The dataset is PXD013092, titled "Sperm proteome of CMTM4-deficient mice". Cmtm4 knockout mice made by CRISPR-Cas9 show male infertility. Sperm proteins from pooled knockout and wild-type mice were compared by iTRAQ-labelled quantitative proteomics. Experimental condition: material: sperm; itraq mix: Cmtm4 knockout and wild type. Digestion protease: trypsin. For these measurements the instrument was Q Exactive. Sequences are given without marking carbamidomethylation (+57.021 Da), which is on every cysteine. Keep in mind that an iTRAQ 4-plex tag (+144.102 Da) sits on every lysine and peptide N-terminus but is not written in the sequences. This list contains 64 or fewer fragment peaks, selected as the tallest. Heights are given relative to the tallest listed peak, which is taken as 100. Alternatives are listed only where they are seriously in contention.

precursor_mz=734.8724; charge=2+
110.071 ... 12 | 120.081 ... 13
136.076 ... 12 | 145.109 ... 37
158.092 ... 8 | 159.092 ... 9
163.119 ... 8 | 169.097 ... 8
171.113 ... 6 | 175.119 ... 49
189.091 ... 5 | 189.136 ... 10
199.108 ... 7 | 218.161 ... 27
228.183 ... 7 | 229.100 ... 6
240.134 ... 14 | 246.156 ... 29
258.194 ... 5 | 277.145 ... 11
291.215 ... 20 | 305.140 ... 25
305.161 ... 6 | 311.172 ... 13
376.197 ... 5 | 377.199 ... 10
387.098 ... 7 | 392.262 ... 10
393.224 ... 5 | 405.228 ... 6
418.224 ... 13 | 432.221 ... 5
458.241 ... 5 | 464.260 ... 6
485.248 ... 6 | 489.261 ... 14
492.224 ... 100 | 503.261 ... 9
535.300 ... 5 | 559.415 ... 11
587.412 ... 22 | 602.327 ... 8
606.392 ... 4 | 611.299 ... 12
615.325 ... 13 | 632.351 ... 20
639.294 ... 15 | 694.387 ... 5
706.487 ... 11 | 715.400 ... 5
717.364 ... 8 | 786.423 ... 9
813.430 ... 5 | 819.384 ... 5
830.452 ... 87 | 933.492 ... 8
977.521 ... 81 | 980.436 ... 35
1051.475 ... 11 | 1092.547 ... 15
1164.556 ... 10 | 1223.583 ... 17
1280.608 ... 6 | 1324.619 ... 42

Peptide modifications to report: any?
Nope.

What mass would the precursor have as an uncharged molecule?
Applying (m/z − 1.00728) × 2 yields 1467.730 Da.

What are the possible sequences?
TMDFPTPAAAFR
Estimated confidence: 0.99
Also possible: nothing close

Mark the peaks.
y1 at 175.119, y3 at 393.224, y4 at 464.260, y5 at 535.300, y6 at 632.351, y8 at 830.452, y9 at 977.521, y9++ at 489.261, y10 at 1092.547, y11 at 1223.583, b1 at 246.156, b2 at 377.199, b3 at 492.224, b4 at 639.294, y1-NH3 at 158.092, y2-NH3 at 305.161, y3-NH3 at 376.197, y6-NH3 at 615.325, y8-NH3 at 813.430, b6-H2O at 819.384, a1 at 218.161, a4 at 611.299, internal-PA at 169.097, internal-PT-CO at 171.113, internal-PT at 199.108, internal-PAA at 240.134, internal-PAAA at 311.172, internal-PAAAF at 458.241, Imm-F at 120.081, intact tag at 145.109

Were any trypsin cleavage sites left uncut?
No.